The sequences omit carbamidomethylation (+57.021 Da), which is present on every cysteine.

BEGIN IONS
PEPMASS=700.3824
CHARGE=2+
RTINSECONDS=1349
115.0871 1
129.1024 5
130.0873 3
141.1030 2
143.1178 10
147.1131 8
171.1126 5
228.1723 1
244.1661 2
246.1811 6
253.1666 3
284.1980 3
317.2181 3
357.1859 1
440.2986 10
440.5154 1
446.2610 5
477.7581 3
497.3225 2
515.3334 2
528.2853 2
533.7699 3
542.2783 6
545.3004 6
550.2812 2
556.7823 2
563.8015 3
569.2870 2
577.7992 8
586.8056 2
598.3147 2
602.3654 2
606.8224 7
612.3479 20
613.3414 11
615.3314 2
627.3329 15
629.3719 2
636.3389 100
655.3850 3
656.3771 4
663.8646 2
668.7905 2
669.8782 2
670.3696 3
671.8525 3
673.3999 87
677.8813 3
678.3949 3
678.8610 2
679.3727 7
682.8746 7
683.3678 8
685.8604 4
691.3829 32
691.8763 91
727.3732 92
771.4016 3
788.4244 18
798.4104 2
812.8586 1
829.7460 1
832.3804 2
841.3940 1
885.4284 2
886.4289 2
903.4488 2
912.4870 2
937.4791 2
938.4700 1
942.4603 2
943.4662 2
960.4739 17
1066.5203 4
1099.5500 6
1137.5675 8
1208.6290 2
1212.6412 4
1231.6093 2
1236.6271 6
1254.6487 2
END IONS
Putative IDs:
1) GILRGDDAREAVK, 0.99
Formula: C58H102N20O20
Calculated monoisotopic mass: 1398.7579 Da
Matched intensity: 72%
Protein's organism: Homo sapiens
Neutral mass: 1398.750 Da
Matched peaks: {"129.1024": "y1-H2O", "130.0873": "y1-NH3", "143.1178": "a2", "147.1131": "y1", "171.1126": "b2", "228.1723": "y2-H2O", "246.1811": "y2", "284.1980": "b3", "317.2181": "y3", "357.1859": "internal ARE", "440.2986": "b4", "446.2610": "y4", "477.7581": "b9^2+", "497.3225": "b5", "533.7699": "b10-NH3^2+", "542.2783": "b10^2+", "550.2812": "y10-NH3^2+", "569.2870": "b11-NH3^2+", "577.7992": "b11^2+", "602.3654": "y5", "606.8224": "y11-NH3^2+", "612.3479": "b6", "615.3314": "y11^2+", "627.3329": "b12^2+", "655.3850": "y6-H2O", "656.3771": "y6-NH3", "673.3999": "y6", "691.3829": "precursor-H2O^2+", "691.8763": "precursor-NH3^2+", "727.3732": "b7", "771.4016": "y7-NH3", "788.4244": "y7", "798.4104": "b8", "886.4289": "y8-NH3", "903.4488": "y8", "937.4791": "b9-NH3", "942.4603": "y9-H2O", "943.4662": "y9-H2O M+1", "960.4739": "y9", "1066.5203": "b10-NH3", "1099.5500": "y10-NH3", "1137.5675": "b11-NH3", "1212.6412": "y11-NH3", "1236.6271": "b12-NH3"}

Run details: This sample is of Homo sapiens origin. The sample was digested using trypsin. Spectra were acquired by HCD fragmentation.